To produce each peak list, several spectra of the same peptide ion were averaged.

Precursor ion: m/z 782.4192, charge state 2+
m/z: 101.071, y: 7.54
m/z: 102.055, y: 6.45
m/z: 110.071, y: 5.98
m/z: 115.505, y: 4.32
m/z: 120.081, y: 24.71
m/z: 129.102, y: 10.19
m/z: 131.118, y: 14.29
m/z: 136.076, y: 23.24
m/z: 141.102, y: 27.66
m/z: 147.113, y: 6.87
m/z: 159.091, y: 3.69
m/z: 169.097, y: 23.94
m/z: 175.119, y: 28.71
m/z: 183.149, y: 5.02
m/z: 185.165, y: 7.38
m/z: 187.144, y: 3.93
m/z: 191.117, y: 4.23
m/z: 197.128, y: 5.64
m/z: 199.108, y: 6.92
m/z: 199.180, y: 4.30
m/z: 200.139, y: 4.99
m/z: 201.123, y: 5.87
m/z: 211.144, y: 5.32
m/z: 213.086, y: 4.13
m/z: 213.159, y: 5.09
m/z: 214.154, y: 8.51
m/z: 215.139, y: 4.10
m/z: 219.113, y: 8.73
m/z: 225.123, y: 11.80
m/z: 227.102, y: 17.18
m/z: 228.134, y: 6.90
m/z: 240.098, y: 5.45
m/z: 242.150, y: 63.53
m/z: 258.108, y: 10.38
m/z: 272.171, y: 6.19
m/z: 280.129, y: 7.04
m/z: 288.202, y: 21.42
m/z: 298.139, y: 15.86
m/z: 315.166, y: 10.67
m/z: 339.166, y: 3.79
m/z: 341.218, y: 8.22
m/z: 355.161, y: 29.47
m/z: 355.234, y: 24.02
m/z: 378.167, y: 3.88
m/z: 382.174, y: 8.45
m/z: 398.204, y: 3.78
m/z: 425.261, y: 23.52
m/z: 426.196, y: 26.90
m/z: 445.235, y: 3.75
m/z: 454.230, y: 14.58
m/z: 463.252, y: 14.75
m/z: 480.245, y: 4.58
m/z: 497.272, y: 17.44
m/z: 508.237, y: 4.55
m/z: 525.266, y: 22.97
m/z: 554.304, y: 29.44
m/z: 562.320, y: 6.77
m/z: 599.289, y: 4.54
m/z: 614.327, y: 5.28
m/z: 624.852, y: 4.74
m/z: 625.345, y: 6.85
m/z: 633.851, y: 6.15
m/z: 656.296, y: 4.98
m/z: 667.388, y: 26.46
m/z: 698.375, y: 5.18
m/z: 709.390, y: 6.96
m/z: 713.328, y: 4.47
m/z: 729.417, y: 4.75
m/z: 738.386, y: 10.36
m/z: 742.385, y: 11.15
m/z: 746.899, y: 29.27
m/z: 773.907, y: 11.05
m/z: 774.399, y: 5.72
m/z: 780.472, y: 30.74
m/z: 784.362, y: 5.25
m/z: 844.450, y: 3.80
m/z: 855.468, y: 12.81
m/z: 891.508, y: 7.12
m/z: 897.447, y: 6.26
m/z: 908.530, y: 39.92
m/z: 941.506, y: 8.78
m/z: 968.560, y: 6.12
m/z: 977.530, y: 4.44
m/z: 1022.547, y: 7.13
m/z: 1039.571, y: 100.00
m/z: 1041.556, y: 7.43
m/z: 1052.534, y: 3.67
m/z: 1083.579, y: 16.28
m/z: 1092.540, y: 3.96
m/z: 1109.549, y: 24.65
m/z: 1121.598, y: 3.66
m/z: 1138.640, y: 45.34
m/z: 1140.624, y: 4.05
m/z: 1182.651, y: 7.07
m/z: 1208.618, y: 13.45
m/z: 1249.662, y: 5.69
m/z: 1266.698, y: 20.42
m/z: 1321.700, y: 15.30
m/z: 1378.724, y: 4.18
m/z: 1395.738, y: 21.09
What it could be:
* APEQVMQLIEHLR (confidence 99%)
Modifications: none
Chemical formula: C68H114N20O20S
Calculated mass: 1562.8239 Da
Share of listed intensity explained: 68%
Bonds covered: 12 of 12
Protein match: Hydrogenase maturation factor HypD (hypD, P24192)
Organism: Escherichia coli
Residues the ladder does not order: none
Peak identities:
- imm. Q, 101.07
- imm. E, 102.06
- imm. H, 110.07
- a2, 141.10
- b2, 169.10
- y1, 175.12
- internal PE-CO, 199.11
- internal QV-CO, 200.14
- internal QL-CO, 214.15
- internal PE, 227.10
- internal QV, 228.13
- internal EQ-H2O, 240.10
- internal QL, 242.15
- internal EQ, 258.11
- b3-H2O, 280.13
- y2, 288.20
- b3, 298.14
- internal PEQ, 355.16
- internal QLI, 355.23
- a4, 398.20
- y3, 425.26
- b4, 426.20
- internal PEQV, 454.23
- a5, 497.27
- b5-NH3, 508.24
- b5, 525.27
- y4, 554.30
- y10-H2O^2, 624.85
- y10-NH3^2, 625.35
- y10^2, 633.85
- y5, 667.39
- y11^2, 698.38
- internal PEQVMQ, 713.33
- y12-NH3^2, 738.39
- y12^2, 746.90
- precursor-NH3^2, 773.91
- precursor-NH3^2 iso1, 774.40
- y6, 780.47
- b7, 784.36
- y7-NH3, 891.51
- b8, 897.45
- y7, 908.53
- y8-NH3, 1022.55
- y8, 1039.57
- y9, 1138.64
- y10-NH3, 1249.66
- y10, 1266.70
- y11-NH3, 1378.72
- y11, 1395.74

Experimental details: The specimen is from Escherichia coli. Fragmentation type: HCD.